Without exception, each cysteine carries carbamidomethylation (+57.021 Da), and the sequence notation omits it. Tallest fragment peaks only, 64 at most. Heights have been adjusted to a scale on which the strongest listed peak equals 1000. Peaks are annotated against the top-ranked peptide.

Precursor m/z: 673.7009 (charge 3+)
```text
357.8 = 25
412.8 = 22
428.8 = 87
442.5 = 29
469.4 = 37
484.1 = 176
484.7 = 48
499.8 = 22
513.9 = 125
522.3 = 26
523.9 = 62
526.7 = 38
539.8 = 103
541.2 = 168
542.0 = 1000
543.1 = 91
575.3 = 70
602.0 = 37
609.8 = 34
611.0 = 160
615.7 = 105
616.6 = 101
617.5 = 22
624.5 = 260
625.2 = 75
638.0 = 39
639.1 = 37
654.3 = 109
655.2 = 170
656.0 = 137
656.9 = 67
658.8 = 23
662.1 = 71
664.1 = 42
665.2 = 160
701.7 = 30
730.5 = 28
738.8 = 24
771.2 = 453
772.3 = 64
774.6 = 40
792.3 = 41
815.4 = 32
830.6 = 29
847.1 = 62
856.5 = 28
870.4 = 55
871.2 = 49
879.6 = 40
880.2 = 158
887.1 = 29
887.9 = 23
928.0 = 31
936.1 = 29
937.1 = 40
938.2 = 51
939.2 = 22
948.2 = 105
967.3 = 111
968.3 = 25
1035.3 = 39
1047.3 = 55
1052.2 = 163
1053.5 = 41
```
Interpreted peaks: 771.2 (y7); 870.4 (y8 +V); 967.3 (y9 +P); 484.1 (y9(2+)); 541.2 (y10(2+) +N); 701.7 (y13(2+) +GTY); 815.4 (y15(2+) +KV); 880.2 (y16(2+) +E); 938.2 (b8); 1052.2 (b9 +N); 526.7 (b9(2+)); 575.3 (b10(2+) +P); 738.8 (b13(2+) +VVE); 654.3 (y6-H2O); 655.2 (y6-NH3); 615.7 (b11-H2O(2+)); 665.2 (b12-H2O(2+)); 624.5 (b11(2+) or y17(3+)); 772.3 (y7+i); 939.2 (b8+i); 968.3 (y9+i)
Candidate peptides:
#1 FIEKVGTYNPVVEPAEVK [secure]
Mods: none; Formula: C94H147N21O28; Calculated mass: 2018.0724 Da; Precursor mass error: +4.2 ppm; Matched intensity: 43%; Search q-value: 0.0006; Organism: Trichococcus patagoniensis; Neutral mass: 2018.081 Da

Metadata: Source species: Trichococcus patagoniensis. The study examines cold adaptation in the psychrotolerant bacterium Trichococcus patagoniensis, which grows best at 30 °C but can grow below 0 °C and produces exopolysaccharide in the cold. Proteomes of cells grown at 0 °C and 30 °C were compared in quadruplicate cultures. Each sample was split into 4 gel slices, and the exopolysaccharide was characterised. Experimental condition: strain: DSM 18806T; material: cells; treatment: growth at 0 °C; extract: French press lysate, in-gel tryptic digest; fraction: gel slice d. The protease here was trypsin. Instrument used: LTQ Orbitrap. Fragmentation used: CID. The fragment scans are low resolution (about ±0.5 m/z).